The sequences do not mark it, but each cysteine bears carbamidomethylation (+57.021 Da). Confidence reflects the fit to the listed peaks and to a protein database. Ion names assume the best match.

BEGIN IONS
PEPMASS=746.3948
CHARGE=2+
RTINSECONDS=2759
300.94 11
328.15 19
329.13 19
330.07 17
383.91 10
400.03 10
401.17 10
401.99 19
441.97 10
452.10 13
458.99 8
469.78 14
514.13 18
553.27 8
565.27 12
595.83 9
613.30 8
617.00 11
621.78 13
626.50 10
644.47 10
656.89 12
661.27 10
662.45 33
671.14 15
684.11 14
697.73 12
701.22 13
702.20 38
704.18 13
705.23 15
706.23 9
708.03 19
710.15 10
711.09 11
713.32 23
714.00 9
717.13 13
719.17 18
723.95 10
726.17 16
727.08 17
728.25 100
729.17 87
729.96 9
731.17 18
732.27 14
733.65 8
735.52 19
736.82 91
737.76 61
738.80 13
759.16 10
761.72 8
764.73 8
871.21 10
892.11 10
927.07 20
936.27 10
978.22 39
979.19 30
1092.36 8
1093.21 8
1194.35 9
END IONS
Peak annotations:
b4 400.03
y4 452.10
b5 514.13
y5 565.27
b9 927.07
y9 978.22
y9 M+1 979.19
y10 1092.36
Match: QAVTNPTNTIFGTK, probability 45%; else QAVTNPTNTLFGTK, probability 45%
Mass alone cannot separate the I and L versions.
Neutral mass: 1490.775 Da

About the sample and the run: Proteins were cut into peptides with trypsin. Fragmentation was carried out by CID. Fragment m/z values are accurate only to about 0.5.